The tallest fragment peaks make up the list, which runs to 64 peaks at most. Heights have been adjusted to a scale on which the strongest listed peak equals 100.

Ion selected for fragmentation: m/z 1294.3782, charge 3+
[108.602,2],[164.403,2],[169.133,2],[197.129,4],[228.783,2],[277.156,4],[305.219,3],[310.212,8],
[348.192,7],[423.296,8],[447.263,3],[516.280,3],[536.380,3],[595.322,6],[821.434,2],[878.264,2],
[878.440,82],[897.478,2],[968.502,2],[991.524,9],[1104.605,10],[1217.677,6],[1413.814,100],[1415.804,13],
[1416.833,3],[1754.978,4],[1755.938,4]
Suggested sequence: IYAVSTSVGPGAANLVAAAGTALANNIPVLLIPADTFATR
Estimated probability: 90%
Modified residues: none | Intensity explained: 88% | Bond coverage: 11 of 39 | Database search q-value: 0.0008 | Protein: 3D-(3,5/4)-trihydroxycyclohexane-1,2-dione hydrolase (iolD, P42415) | Residues: 85-124 | Taxon: Bacillus subtilis | Observed mass: 3880.113 Da
Assigned peaks:
595.32	y5
878.44	y8 +PAD
991.52	y9 +I
1104.61	y10 +L
1217.68	y11 +L
1413.81	y13 +PV
1754.98	y16 +NNI
277.16	b2 +IY
348.19	b3 +A
447.26	b4 +V
821.43	b8
516.28	b5-H2O
169.13	int. PV-CO
197.13	int. PV
310.21	int. IPV
423.30	int. IPVL
536.38	int. PVLLI

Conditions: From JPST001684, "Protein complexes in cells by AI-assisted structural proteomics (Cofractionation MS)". Biological source: Bacillus subtilis subsp. subtilis str. 168. Proteins were subjected to digestion with trypsin. Data acquired on Q Exactive.